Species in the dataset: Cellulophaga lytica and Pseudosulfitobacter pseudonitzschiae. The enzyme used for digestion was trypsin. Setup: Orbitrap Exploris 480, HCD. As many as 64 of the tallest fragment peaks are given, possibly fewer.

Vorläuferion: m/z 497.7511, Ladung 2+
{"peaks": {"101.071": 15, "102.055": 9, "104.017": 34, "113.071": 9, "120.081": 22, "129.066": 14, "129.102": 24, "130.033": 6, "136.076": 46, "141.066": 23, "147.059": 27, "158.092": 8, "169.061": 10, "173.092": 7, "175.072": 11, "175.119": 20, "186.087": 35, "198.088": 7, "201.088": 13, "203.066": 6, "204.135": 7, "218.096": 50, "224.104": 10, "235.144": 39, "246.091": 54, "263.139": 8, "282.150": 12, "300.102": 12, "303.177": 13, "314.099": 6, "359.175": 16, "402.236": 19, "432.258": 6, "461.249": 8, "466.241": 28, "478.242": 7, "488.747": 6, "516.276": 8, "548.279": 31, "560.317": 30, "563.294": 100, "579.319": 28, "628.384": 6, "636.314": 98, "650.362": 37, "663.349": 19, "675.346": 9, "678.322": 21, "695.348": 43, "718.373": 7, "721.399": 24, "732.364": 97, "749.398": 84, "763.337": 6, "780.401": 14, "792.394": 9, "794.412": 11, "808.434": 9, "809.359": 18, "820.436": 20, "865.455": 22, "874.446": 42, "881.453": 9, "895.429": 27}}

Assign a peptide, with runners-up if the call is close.
EAVFSTQGR, 0.95

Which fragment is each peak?
101.071 = imm(Q), 102.055 = a_1, 120.081 = imm(F), 158.092 = y_1-NH3, 173.092 = a_2, 175.119 = y_1, 201.088 = b_2, 461.249 = y_4, 488.747 = prec-H2O 2+, 548.279 = y_5, 678.322 = y_6-NH3, 695.348 = y_6, 794.412 = y_7, 865.455 = y_8
Further peaks fit a co-eluting peptide: GAGSAALYGAR [z=2] - 129.066 = b_2, 186.087 = b_3, 303.177 = y_3, 466.241 = y_4, 650.362 = y_6, 721.399 = y_7, 808.434 = y_8